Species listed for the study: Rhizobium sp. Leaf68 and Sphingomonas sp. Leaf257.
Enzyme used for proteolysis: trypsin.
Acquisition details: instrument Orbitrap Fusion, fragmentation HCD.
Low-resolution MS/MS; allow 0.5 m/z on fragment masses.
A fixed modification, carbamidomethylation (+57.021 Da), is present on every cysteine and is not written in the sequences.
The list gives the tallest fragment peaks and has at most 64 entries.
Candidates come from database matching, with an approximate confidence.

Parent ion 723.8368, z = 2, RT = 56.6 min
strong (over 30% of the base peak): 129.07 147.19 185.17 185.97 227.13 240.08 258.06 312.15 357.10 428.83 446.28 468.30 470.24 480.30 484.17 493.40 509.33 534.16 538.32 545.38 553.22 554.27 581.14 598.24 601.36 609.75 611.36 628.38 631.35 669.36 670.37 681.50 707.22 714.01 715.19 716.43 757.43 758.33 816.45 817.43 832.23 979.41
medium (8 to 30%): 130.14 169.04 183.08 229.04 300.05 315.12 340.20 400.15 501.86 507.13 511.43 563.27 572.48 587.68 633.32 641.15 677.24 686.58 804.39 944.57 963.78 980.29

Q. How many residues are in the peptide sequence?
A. A total of 12 residues.

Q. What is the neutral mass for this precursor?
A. 1445.659 Da, from (m/z − 1.00728) × 2.

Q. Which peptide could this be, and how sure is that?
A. (pyro)-QVEQYFAQHEGK [99%]

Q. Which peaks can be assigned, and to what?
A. 147.19 is y1+ +K; 470.24 is y4+ +HEG; 598.24 is y5+ +Q; 669.36 is y6+ +A; 816.45 is y7+ +F; 979.41 is y8+ +Y; 340.20 is b3+ +(pyro)-QVE; 468.30 is b4+ +Q; 631.35 is b5+ +Y; 129.07 is y1-H2O+; 315.12 is y3-H2O+; 183.08 is a2+; 312.15 is a3+; 715.19 is prec-H2O++; 670.37 is y6+ iso1; 817.43 is y7+ iso1; 980.29 is y8+ iso1

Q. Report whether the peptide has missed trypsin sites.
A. No missed sites.

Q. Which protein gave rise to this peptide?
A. Efflux pump membrane transporter (HKX05_08060, A0A7Y7UQU6, Sphingomonas sanguinis), residues 607 to 618 (shared; other genes: 3).

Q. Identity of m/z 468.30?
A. The identity of the m/z 468.30 peak is b4+: the first 4 residues (QVEQ), charge 1+.